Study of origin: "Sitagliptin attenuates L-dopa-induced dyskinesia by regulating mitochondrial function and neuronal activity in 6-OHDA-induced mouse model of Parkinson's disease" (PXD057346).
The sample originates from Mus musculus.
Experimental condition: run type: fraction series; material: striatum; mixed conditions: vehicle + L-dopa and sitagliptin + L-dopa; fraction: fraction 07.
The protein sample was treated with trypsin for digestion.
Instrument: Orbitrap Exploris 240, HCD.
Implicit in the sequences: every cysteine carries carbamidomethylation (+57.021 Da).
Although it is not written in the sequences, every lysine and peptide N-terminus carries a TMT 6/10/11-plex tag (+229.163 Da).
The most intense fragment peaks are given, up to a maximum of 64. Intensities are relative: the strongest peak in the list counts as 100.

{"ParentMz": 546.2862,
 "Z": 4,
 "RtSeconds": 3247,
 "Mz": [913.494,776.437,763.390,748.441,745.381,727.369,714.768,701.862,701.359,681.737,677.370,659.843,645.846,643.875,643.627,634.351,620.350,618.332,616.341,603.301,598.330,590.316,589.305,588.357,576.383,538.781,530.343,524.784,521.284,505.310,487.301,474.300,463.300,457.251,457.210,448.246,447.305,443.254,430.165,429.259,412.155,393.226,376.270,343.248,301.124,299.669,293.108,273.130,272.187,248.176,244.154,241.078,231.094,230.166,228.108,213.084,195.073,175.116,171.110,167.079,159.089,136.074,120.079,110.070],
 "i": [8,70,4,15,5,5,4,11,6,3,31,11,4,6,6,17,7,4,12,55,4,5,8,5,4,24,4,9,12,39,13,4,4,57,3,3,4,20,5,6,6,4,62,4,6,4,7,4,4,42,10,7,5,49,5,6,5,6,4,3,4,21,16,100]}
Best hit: YQVGVHYELTEEEK
Probability: 0.99
PTMs: only the fixed ones
Monoisotopic mass: 2181.1359 Da
Share of listed intensity explained: 75%
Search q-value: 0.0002
Stretches of unproven order: none
Fragment matches: 376.27 [y1+]; 505.31 [y2+]; 634.35 [y3+]; 763.39 [y4+]; 393.23 [b1+]; 521.28 [b2+]; 620.35 [b3+]; 677.37 [b4+]; 776.44 [b5+]; 913.49 [b6+]; 457.25 [b6++]; 538.78 [b7++]; 603.30 [b8++]; 659.84 [b9++]; 487.30 [y2-H2O+]; 244.15 [y2-H2O++]; 616.34 [y3-H2O+]; 745.38 [y4-H2O+]; 448.25 [b6-H2O++]; 701.36 [b10-H2O++]; 748.44 [a5+]; 213.08 [internal-TE-H2O]; 231.09 [internal-TE]; 273.13 [internal-HY-CO]; 293.11 [internal-YE]; 301.12 [internal-HY]; 412.16 [internal-HYE-H2O]; 430.17 [internal-HYE]; 457.21 [internal-GVHY]; 110.07 [immonium H]; 136.07 [immonium Y]; 230.17 [cleaved tag]